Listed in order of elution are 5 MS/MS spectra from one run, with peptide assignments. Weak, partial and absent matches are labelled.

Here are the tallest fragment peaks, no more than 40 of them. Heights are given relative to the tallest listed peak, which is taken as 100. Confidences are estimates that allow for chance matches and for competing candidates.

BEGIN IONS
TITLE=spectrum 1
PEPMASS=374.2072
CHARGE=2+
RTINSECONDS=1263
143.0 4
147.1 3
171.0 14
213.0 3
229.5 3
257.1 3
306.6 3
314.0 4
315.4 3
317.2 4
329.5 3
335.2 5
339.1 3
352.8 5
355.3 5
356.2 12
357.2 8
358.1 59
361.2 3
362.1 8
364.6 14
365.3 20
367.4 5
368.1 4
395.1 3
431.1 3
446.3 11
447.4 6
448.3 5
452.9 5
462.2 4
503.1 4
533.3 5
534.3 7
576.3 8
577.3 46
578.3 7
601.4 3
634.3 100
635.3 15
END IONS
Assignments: y1 at 147.1, y3 at 317.2, y4 at 446.3, y5 at 577.3, y6 at 634.3, b2 at 171.0, b4 at 431.1, b6 at 601.4, a2 at 143.0, precursor-H2O++ at 365.3, y5 M+1 at 578.3, y6 M+1 at 635.3
Assignment: IGMEVAK
How sure: 0.85

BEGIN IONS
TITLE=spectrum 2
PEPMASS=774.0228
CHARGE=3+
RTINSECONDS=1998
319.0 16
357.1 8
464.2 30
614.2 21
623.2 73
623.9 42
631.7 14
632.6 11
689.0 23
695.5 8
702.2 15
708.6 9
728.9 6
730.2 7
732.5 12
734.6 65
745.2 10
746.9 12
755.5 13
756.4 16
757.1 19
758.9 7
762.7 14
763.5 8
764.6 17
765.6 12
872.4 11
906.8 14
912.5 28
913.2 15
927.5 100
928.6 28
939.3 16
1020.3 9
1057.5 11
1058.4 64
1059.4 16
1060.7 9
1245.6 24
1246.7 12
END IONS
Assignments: nothing assigned
Assignment: unknown

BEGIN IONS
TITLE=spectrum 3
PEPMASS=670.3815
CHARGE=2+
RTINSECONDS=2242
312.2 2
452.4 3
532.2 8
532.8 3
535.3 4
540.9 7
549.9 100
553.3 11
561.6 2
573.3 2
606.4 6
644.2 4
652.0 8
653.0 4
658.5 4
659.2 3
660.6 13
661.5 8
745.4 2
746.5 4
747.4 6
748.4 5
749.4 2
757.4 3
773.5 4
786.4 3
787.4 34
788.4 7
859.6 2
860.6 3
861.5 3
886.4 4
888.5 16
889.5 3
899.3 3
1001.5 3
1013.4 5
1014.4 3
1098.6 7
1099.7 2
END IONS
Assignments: y8 at 787.4, y9 at 888.5, y10 at 1001.5, y11 at 1098.6, y11++ at 549.9, y12++ at 606.4, b5 at 452.4, b6 at 553.3, b6-H2O at 535.3, y8 M+1 at 788.4, y9 M+1 at 889.5, y11 M+1 at 1099.7
Assignment: AGLPITPGSNSVVK
How sure: 0.90

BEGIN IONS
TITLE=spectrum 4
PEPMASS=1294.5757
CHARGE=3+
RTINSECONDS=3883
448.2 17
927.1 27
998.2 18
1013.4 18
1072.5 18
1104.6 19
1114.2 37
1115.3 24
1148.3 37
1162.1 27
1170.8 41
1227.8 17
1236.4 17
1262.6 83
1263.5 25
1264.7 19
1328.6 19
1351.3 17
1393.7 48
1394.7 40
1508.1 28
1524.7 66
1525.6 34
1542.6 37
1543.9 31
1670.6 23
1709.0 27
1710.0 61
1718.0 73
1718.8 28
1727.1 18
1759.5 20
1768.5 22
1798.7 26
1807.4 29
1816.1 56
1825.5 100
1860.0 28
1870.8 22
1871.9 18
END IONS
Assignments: y4 at 448.2, y10 at 1148.3, y11 at 1262.6, y12 at 1393.7, y13 at 1524.7, y21++ at 1170.8, y24++ at 1351.3, b11 at 1328.6, b13 at 1542.6, b14 at 1670.6, b16 at 1870.8, b30++ at 1718.0, b31++ at 1768.5, b16-H2O++ at 927.1, b20-H2O++ at 1114.2, b30-H2O++ at 1709.0, b31-H2O++ at 1759.5, b18-NH3++ or b18-H2O++ at 1013.4, b22-H2O++ or b22-NH3++ at 1236.4, y11 M+1 at 1263.5, y12 M+1 at 1394.7, y13 M+1 at 1525.6, b16 M+1 at 1871.9
Assignment: DVSENTEYDKM(ox)TIQTVTADSIMMNNEDNDITLSK
How sure: 0.90

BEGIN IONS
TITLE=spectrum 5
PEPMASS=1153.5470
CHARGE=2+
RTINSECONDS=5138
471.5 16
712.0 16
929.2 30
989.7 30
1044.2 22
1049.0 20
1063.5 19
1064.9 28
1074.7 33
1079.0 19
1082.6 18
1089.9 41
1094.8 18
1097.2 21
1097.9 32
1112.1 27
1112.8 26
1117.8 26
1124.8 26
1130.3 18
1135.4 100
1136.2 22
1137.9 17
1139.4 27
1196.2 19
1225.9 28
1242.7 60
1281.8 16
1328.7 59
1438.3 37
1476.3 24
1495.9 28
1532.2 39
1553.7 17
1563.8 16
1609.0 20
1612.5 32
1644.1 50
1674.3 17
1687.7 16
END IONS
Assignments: nothing assigned
Assignment: unassigned

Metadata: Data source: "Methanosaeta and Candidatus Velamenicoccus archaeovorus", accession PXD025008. Recorded for this sample: run type: fraction series; organism: Methanosaeta and Candidatus Velamenicoccus archaeovorus (enrichment culture); material: cells; medium: methanogenic medium with limonene as carbon source; fraction: gel slice 02. Protease used: trypsin. Which instrument and fragmentation? LTQ Orbitrap Velos and CID. Low-resolution MS/MS; allow 0.5 m/z on fragment masses.